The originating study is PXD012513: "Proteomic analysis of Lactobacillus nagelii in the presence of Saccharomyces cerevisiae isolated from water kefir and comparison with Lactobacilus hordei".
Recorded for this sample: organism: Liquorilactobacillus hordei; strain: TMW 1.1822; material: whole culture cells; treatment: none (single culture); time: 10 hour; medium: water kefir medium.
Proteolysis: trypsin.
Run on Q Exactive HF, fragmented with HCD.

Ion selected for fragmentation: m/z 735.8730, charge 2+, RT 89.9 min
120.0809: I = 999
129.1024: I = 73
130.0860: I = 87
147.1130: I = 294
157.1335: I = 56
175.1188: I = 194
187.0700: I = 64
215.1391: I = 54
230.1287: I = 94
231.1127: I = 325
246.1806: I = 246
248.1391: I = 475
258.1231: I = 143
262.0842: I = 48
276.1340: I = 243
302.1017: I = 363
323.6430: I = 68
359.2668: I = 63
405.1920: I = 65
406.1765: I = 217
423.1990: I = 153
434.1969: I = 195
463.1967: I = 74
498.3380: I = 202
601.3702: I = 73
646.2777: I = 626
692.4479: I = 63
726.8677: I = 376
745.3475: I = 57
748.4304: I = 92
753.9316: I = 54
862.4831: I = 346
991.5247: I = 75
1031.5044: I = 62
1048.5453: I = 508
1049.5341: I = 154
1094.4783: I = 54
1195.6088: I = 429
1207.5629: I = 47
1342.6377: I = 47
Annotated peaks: y1 +K at 147.11; y2 +V at 246.18; y3 +I at 359.27; y5 +NQ at 601.37; y6 +F at 748.43; y7 +N at 862.48; y8 +E at 991.52; y9 +G at 1048.55; y10 +F at 1195.61; b2 +QF at 276.13; b3 +F at 423.20; y1-H2O at 129.10; y1-NH3 at 130.09; y9-NH3 at 1031.50; b2-H2O at 258.12; b3-H2O at 405.19; b3-NH3 at 406.18; b4-NH3 at 463.20; b9-H2O at 1094.48; b10-H2O at 1207.56; a2 at 248.14; p-H2O²⁺ at 726.87; int. GE at 187.07; imm(F) at 120.08
Best hit: QFFGENFNQIVK
Confidence: 99%
Elemental formula: C69H99N17O19
Precursor error: +0.8 ppm
Explained intensity: 67%
From protein: DNA-directed DNA polymerase (BSQ49_02875, A0A3Q8C8X5)
Protein positions: 559-570
Protein's organism: Liquorilactobacillus hordei
Neutral mass: 1469.731 Da
Order taken from the database: Q1-F2, N8-Q9